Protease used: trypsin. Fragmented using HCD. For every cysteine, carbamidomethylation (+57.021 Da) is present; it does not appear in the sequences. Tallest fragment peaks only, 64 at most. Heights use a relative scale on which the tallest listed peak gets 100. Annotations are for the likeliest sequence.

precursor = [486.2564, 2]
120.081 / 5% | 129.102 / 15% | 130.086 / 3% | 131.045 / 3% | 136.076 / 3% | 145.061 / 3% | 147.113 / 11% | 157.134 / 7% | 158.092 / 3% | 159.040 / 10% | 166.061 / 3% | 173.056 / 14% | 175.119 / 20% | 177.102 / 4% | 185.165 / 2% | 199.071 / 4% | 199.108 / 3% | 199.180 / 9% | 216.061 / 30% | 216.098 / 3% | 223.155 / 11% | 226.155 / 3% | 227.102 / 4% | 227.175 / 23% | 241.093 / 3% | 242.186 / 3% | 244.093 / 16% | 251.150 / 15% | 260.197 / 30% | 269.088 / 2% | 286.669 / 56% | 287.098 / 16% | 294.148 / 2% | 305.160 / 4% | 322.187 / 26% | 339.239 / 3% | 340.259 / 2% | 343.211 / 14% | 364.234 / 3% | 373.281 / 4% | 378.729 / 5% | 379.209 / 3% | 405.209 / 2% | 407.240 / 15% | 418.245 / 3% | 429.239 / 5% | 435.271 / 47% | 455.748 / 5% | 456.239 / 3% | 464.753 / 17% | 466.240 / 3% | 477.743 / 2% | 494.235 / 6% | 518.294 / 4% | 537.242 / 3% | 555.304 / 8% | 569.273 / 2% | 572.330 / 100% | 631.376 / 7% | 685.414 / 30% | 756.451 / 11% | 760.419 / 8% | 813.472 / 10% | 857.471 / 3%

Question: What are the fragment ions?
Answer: 175.119 y1+, 322.187 y2+, 435.271 y3+, 572.330 y4+, 286.669 y4++, 685.414 y5+, 343.211 y5++, 756.451 y6+, 378.729 y6++, 813.472 y7+, 407.240 y7++, 159.040 b1+, 216.061 b2+, 287.098 b3+, 537.242 b5+, 158.092 y1-NH3+, 305.160 y2-NH3+, 418.245 y3-NH3+, 555.304 y4-NH3+, 269.088 b3-H2O+, 131.045 a1+, 477.743 parent-NH3++, 223.155 int IH-CO, 251.150 int IH, 364.234 int IHI, 379.209 int GAIH, 120.081 immonium F

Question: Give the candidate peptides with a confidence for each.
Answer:
#1 [Carbamyl]-N[Deamidated]GAIHIFR, firm, 99%

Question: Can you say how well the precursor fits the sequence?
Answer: The calculated m/z comes out at 486.2565, for an error of -0.2 ppm.

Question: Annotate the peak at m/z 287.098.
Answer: m/z 287.098 = b3+; the first 3 residues (NGA), charge 1+.